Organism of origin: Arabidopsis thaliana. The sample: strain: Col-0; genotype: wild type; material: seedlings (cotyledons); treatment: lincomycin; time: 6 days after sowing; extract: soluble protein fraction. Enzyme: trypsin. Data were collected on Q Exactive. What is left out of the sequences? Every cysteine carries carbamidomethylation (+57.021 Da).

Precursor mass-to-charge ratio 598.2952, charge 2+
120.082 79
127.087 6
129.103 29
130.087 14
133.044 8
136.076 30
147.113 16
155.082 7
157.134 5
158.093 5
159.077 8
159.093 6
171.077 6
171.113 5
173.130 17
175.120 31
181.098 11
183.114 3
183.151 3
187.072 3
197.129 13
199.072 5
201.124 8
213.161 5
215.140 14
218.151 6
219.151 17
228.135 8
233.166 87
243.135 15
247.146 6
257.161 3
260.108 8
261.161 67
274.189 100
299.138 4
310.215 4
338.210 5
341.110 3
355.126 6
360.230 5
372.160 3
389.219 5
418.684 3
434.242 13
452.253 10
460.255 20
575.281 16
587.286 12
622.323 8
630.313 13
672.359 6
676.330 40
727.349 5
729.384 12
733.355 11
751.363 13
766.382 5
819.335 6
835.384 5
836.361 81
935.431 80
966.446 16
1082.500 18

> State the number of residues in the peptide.
Length: 10 residues.

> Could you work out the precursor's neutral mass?
The m/z less the proton mass (1.00728), all multiplied by 2, is 1194.576 Da.

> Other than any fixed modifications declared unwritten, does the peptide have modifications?
No, none.

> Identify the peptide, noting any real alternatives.
IFVCTDADVR [almost certain]

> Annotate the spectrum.
120.08 [imm. F]; 133.04 [imm. C(cam)]; 158.09 [y1-NH3]; 159.08 [int. DA-CO]; 175.12 [y1]; 187.07 [int. DA]; 219.15 [int. FV-CO]; 233.17 [a2]; 247.15 [int. FV]; 257.16 [y2-NH3]; 260.11 [int. VC]; 261.16 [b2]; 274.19 [y2]; 360.23 [b3]; 389.22 [y3]; 418.68 [y7++]; 460.26 [y4]; 575.28 [y5]; 676.33 [y6]; 819.34 [y7-NH3]; 836.36 [y7]; 935.43 [y8]; 1082.50 [y9]

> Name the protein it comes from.
Uridine kinase-like protein 4 (UKL4, O65583), residues 172 to 181.

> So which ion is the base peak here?
The peak at m/z 274.189 belongs to y2, i.e. the last 2 residues (VR), charge 1+.

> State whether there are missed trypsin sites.
No missed cleavages.

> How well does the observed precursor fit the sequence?
By calculation the m/z is 598.2924, which means an error of +4.6 ppm.